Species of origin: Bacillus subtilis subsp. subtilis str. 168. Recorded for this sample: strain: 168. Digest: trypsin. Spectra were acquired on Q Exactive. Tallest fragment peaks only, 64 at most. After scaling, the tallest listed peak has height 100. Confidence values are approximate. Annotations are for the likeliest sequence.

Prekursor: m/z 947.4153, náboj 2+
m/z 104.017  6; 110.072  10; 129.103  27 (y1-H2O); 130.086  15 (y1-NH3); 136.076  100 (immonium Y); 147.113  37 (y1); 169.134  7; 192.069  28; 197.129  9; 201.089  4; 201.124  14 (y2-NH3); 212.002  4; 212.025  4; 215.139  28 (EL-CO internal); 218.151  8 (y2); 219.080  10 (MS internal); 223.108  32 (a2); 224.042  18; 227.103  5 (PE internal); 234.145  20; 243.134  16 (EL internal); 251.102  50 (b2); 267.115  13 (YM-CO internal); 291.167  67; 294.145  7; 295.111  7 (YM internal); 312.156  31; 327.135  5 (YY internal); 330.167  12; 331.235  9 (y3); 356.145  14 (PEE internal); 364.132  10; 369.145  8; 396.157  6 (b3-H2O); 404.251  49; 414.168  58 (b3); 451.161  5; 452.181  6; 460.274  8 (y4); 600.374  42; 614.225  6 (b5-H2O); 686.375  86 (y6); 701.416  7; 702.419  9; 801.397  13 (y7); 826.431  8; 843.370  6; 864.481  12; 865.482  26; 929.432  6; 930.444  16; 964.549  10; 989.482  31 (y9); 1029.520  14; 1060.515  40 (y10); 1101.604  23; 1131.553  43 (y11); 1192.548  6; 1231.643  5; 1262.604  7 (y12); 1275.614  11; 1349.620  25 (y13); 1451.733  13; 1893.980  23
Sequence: SYYMSMAASTDPEELAK [0.99]
Modified residues: none | Calculated monoisotopic mass: 1892.8172 Da | Protein: Aryl-phospho-beta-D-glucosidase BglH (bglH, P40740) | Protein positions: 305-321 | Species: Bacillus subtilis | Observed mass: 1892.816 Da | Termini: one end was not made by the enzyme | Residues the ladder does not order: S1-Y2, S9-T10, P12-E13